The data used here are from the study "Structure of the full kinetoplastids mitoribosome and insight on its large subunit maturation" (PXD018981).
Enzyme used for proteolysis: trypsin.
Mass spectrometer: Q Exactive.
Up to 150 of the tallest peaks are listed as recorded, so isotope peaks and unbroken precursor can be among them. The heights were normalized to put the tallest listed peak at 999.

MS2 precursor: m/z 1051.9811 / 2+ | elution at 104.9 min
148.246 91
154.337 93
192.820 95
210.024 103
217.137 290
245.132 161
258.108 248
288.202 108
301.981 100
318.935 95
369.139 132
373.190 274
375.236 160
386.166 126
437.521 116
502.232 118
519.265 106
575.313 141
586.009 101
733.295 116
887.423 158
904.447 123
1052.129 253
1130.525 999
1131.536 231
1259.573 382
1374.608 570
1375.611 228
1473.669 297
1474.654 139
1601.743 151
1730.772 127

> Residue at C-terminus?
It is arginine (R).

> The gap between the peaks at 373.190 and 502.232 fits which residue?
Gap 129.042: glutamate (E), residue mass 129.043.

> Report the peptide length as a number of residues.
It has 18 residues.

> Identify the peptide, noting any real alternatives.
MLQEQVDEPEDDVAESIR
Est. probability: 99%

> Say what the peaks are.
  1130.525 y10
  1374.608 y12
  1259.573 y11
  1473.669 y13
  217.137 a2
  373.190 b3
  258.108 internal-QE
  1131.536 y10 M+1
  1375.611 y12 M+1
  245.132 b2
  375.236 y3
  887.423 y8-17
  1601.743 y14
  575.313 y5
  1730.772 y15
  386.166 internal-QEQ
  904.447 y8
  502.232 b4
  288.202 y2

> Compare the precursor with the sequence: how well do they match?
Compared with the calculated m/z (1051.9810), the error amounts to +0.1 ppm.

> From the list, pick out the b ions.
b2, b3 and b4.

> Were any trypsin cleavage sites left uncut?
No missed cleavages.